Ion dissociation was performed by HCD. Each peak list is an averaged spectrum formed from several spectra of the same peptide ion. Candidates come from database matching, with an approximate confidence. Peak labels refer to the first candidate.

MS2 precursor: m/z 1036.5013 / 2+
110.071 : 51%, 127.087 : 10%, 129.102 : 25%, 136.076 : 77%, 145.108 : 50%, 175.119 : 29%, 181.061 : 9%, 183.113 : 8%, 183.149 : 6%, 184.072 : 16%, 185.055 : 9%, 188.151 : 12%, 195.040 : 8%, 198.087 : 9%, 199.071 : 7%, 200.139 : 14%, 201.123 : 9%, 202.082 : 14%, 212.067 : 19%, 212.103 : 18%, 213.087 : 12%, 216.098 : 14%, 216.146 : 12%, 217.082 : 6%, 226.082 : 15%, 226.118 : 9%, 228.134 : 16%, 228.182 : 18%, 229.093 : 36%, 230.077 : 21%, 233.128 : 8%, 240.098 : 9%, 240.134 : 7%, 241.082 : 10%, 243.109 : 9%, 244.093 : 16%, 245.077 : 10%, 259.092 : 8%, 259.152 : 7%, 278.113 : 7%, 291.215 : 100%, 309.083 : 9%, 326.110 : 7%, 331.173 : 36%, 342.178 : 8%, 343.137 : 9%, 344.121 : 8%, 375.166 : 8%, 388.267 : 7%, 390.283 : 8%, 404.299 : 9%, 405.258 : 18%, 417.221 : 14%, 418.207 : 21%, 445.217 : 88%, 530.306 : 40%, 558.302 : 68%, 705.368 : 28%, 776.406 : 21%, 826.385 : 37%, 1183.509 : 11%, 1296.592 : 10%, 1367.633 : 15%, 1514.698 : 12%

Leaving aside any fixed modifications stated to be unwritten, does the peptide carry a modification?
Yes, it bears an iTRAQ 4-plex tag on the N-terminus.

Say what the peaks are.
y1 +R (175.119), y6 (826.385), y9 +QND (1183.509), y10 +I (1296.592), y11 +A (1367.633), y12 +F (1514.698), b1 +(itraq4)-A (216.146), b2 +D (331.173), b3 +N (445.217), b4 +L (558.302), b5 +F (705.368), b6 +A (776.406), y3-NH3 (418.207), a1 (188.151), a3 (417.221), a4 (530.306), internal NDN (344.121), internal NYP (375.166), Imm-Y (136.076), intact tag (145.108)

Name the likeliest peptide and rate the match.
(itraq4)-ADNLFAIQNDNNYPYR
Confidence in the match: 0.99

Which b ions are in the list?
b1, b2, b3, b4, b5 and b6.

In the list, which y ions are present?
y1, y6, y9, y10, y11 and y12.

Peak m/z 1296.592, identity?
m/z: 1296.592 | Ion: y10 | Description: the last 10 residues (IQNDNNYPYR), charge 1+